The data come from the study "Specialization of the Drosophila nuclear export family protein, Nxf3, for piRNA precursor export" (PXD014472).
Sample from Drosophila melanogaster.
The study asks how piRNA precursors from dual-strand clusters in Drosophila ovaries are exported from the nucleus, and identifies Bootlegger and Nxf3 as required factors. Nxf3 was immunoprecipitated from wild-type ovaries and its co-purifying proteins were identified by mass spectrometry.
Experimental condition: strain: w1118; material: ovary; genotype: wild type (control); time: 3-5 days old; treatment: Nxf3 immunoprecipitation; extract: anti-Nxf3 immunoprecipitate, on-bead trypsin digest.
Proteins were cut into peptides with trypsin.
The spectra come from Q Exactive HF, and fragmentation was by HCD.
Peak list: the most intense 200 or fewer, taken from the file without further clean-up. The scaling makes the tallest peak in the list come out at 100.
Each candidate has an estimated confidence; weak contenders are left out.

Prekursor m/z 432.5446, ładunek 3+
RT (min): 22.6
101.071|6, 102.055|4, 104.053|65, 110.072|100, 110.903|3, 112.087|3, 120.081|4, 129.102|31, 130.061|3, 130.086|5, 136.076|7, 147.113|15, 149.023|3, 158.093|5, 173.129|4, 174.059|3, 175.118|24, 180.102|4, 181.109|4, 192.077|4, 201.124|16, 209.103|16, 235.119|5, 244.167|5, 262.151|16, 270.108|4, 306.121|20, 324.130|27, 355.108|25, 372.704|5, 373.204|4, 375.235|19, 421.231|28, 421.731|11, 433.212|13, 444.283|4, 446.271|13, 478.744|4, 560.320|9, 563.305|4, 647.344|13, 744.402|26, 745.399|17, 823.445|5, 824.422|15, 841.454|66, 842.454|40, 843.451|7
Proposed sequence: MDAHPPSNALSR 0.99
Modifications: none
Molecular formula: C53H86N18O18S
Calculated monoisotopic mass: 1294.6088 Da
Matched intensity: 77%
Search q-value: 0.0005
Protein match: HECT-type E3 ubiquitin transferase (HUWE1, X2JF73)
Protein positions: 3810-3821
Species: Drosophila melanogaster
Measured neutral mass: 1294.612 Da
Order not fixed by the main ion series: M1-H4
Fragment matches:
m/z 104.053: M immonium
m/z 110.072: H immonium
m/z 112.087: R-NH3 immonium
m/z 158.093: y1-NH3
m/z 173.129: internal LS-CO
m/z 175.118: y1
m/z 181.109: internal AH-CO
m/z 201.124: internal LS
m/z 209.103: internal AH
m/z 235.119: internal HP
m/z 262.151: y2
m/z 324.130: internal DAH
m/z 372.704: y7 2+
m/z 373.204: y7 2+ iso1
m/z 375.235: y3
m/z 421.231: y8 2+
m/z 421.731: y8 2+ iso1
m/z 446.271: y4
m/z 560.320: y5
m/z 647.344: y6
m/z 744.402: y7
m/z 745.399: y7 iso1
m/z 823.445: y8-H2O
m/z 824.422: y8-NH3
m/z 841.454: y8
m/z 842.454: y8 iso1
m/z 843.451: y8 iso2